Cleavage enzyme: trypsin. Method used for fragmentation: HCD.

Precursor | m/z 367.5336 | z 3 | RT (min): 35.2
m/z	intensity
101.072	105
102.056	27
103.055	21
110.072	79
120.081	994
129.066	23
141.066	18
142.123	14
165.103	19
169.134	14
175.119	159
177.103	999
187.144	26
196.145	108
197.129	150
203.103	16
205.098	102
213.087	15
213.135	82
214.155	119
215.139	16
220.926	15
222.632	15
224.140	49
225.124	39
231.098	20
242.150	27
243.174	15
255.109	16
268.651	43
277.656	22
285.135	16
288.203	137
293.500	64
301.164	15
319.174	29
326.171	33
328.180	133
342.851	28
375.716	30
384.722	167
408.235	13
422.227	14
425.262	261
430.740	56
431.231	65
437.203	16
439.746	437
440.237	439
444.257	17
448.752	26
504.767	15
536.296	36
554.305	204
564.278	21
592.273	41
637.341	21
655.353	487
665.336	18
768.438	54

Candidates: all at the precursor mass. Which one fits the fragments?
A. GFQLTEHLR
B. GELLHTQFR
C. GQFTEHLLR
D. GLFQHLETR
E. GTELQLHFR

A
The b and y ion matches total 12 for A, 2 for B, 4 for C, 3 for D and 1 for E.

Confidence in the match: 99%
Explained peaks: 177.103 -> a2 | 120.081 -> Imm-F | 655.353 -> y5 | 440.237 -> y7-NH3++ | 439.746 -> y7-H2O++ | 425.262 -> y3 | 554.305 -> y4 | 384.722 -> y6++ | 175.119 -> y1 | 197.129 -> internal-LT-H2O | 288.203 -> y2 | 328.180 -> y5++ | 214.155 -> internal-QL-CO | 101.072 -> Imm-Q | 205.098 -> b2 | 213.135 -> y3++ | 110.072 -> Imm-H | 768.438 -> y6 | 268.651 -> y4-H2O++ | 536.296 -> y4-H2O | 375.716 -> y6-H2O++ | 319.174 -> y5-H2O++ | 242.150 -> internal-QL | 102.056 -> Imm-E | 448.752 -> y7++ | 187.144 -> internal-LT-CO | 277.656 -> y4++ | 637.341 -> y5-H2O | 231.098 -> internal-TE | 203.103 -> internal-TE-CO | 215.139 -> internal-LT | 213.087 -> internal-TE-H2O | 408.235 -> y3-NH3